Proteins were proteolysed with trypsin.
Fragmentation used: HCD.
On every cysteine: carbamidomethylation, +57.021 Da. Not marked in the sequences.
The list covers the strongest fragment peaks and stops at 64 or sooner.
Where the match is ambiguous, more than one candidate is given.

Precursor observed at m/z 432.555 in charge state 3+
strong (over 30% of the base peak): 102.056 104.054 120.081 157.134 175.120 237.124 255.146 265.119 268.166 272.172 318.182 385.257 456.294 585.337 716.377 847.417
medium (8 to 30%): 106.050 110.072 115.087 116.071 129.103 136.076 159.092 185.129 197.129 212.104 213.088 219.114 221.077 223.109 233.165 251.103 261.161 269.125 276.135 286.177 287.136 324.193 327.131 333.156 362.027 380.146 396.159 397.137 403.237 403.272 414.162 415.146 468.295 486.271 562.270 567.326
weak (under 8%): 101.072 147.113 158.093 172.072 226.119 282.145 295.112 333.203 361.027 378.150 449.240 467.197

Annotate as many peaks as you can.
102.056 is imm(E), 104.054 is imm(M), 136.076 is imm(Y), 157.134 is a2, 158.093 is y1-NH3, 175.120 is y1, 185.129 is b2, 237.124 is int. TY-CO, 255.146 is y2-NH3, 265.119 is int. TY, 268.166 is b3-H2O, 272.172 is y2, 286.177 is b3, 295.112 is int. YM, 378.150 is int. TYM-H2O, 385.257 is y3, 396.159 is int. TYM, 449.240 is b4, 456.294 is y4, 562.270 is b5-H2O, 567.326 is y5-H2O, 585.337 is y5, 716.377 is y6, 847.417 is y7

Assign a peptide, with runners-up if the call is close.
ALTYMMEALPR
Match probability: 99%
Next best: n/a

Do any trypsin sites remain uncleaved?
Count: 0.

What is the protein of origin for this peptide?
E3 ubiquitin-protein ligase TRIP12 (TRIP12, Q14669), residues 504 to 514.